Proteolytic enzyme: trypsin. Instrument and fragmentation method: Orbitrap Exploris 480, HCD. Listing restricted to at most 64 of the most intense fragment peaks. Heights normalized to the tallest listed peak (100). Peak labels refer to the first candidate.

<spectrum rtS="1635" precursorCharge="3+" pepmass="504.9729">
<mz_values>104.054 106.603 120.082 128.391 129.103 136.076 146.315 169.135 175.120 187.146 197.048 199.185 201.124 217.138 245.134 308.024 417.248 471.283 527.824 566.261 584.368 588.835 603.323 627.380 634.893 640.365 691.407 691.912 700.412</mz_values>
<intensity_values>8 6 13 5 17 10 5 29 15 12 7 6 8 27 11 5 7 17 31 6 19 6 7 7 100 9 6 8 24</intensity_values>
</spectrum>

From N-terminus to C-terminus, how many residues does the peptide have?
The peptide is 13 residues long.

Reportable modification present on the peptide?
Negative.

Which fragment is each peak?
[(175.12, "y1"), (627.38, "y5"), (471.28, "y8 2+"), (527.82, "y9 2+"), (584.37, "y10 2+"), (634.89, "y11 2+"), (700.41, "y12 2+"), (245.13, "b2"), (691.41, "y12-H2O 2+"), (217.14, "a2"), (104.05, "immonium M"), (691.91, "y12-H2O 2+ iso1")]

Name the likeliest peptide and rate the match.
* LMTILGTRPEIIR (99%)

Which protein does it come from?
UDP-N-acetylglucosamine 2-epimerase (DEACI_2087, A0A8S0X1H9), residues 6 to 18.